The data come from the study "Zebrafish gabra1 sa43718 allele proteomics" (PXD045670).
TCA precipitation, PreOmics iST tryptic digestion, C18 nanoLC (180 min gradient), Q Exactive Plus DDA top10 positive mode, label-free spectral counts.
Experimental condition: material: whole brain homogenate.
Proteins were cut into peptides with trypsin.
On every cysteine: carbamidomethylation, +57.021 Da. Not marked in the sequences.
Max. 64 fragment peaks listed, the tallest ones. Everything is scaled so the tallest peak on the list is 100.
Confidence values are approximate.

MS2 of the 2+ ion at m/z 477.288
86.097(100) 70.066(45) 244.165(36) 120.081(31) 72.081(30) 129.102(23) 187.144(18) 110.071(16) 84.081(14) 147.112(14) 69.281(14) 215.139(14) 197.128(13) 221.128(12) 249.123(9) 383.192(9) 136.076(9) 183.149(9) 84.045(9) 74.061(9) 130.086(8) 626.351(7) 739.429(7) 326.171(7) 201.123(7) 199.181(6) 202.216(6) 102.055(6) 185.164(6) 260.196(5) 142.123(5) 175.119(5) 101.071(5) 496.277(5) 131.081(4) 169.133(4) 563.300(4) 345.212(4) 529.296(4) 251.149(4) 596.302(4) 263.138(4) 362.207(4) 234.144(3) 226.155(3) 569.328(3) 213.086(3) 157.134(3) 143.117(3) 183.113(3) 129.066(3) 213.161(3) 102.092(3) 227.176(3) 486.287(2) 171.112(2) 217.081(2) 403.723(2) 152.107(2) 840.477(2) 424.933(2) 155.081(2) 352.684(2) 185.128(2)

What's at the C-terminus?
K (lysine).

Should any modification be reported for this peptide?
No, there is none to report.

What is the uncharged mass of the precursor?
952.561 Da. Working: subtract the proton mass 1.00728 from the m/z, then multiply by 2.

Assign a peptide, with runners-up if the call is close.
LTLGPIDPK (99%)

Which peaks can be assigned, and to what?
86.097 (Imm-L/I), 70.066 (Imm-P), 244.165 (y2), 129.102 (y1-18), 187.144 (a2), 84.081 (Imm-K-17), 147.112 (y1), 215.139 (b2), 197.128 (b2-18), 383.192 (internal GPID), 74.061 (Imm-T), 130.086 (y1-17), 626.351 (y6), 739.429 (y7), 326.171 (internal PID), 226.155 (y2-18), 569.328 (y5), 213.086 (internal DP), 143.117 (internal LG-28), 171.112 (internal LG), 840.477 (y8), 155.081 (internal GP)